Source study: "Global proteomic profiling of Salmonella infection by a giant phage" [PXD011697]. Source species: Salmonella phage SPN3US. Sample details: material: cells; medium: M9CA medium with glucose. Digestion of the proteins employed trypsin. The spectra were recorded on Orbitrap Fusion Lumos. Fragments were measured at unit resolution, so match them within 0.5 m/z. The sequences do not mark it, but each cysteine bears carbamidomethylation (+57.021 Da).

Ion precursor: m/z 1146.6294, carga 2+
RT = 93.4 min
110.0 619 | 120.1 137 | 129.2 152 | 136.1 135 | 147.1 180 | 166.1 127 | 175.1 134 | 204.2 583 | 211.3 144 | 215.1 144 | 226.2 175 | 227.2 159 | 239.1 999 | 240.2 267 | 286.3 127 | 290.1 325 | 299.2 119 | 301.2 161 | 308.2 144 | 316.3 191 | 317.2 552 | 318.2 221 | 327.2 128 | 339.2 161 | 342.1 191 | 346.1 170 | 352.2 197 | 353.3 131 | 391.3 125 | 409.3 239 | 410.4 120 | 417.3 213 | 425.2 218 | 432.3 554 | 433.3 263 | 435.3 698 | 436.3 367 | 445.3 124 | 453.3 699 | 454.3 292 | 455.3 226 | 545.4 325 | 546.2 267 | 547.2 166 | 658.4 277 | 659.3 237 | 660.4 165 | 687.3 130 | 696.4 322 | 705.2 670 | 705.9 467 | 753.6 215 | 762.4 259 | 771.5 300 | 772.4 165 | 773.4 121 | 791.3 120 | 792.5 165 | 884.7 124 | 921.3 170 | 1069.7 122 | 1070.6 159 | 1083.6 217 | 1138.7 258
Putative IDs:
* HTLTPQLSTEDNALLLIDLGK, 99%
Matched intensity: 41%; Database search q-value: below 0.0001; Neutral mass: 2291.244 Da; Order not shown by the fragments: H1-T2, P5-L7, S8-D11, N12-A13
Peaks accounted for:
110.0 619 [?] | 120.1 137 [?] | 129.2 152 [y1-H2O] | 136.1 135 [?] | 147.1 180 [y1] | 166.1 127 [?] | 175.1 134 [?] | 204.2 583 [y2] | 211.3 144 [?] | 215.1 144 [?] | 226.2 175 [?] | 227.2 159 [?] | 239.1 999 [b2] | 240.2 267 [?] | 286.3 127 [?] | 290.1 325 [?] | 299.2 119 [y3-H2O] | 301.2 161 [?] | 308.2 144 [?] | 316.3 191 [?] | 317.2 552 [y3] | 318.2 221 [?] | 327.2 128 [?] | 339.2 161 [?] | 342.1 191 [?] | 346.1 170 [?] | 352.2 197 [b3] | 353.3 131 [?] | 391.3 125 [?] | 409.3 239 [?] | 410.4 120 [?] | 417.3 213 [?] | 425.2 218 [a4] | 432.3 554 [y4] | 433.3 263 [?] | 435.3 698 [b4-H2O] | 436.3 367 [?] | 445.3 124 [?] | 453.3 699 [b4] | 454.3 292 [b4 M+1] | 455.3 226 [?] | 545.4 325 [y5] | 546.2 267 [?] | 547.2 166 [?] | 658.4 277 [y6] | 659.3 237 [?] | 660.4 165 [?] | 687.3 130 [?] | 696.4 322 [?] | 705.2 670 [?] | 705.9 467 [?] | 753.6 215 [?] | 762.4 259 [?] | 771.5 300 [y7] | 772.4 165 [y7 M+1] | 773.4 121 [?] | 791.3 120 [b7] | 792.5 165 [?] | 884.7 124 [y8] | 921.3 170 [?] | 1069.7 122 [y10] | 1070.6 159 [?] | 1083.6 217 [?] | 1138.7 258 [?]